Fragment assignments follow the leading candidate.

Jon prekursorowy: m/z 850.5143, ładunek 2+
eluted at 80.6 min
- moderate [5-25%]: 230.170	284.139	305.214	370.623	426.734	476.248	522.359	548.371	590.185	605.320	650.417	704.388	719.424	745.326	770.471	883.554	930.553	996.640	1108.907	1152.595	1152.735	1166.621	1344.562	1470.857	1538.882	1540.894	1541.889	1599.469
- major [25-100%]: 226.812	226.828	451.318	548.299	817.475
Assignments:
y1	451.318
y2	522.359
y4	770.471
y5	883.554
y6	996.640
y8	1152.735
b3	548.299
b4	605.320
b5	704.388
b6	817.475
b7	930.553
whole tag	305.214
Shortlist: {"(+304.21)-GADGVLITFAK(+304.21)": "99%"}
Chemical formula: C66[13C]14H132N14[15N]4O21 | Monoisotopic mass: 1699.0166 Da | Mass error: -1.5 ppm | Intensity explained: 38% | Bonds covered: 7 of 10 | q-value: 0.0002 | Residues whose order the peaks leave open: G1-D3, T8-F9

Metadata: Digestion protease: trypsin. The peptides were measured on Orbitrap Fusion Lumos.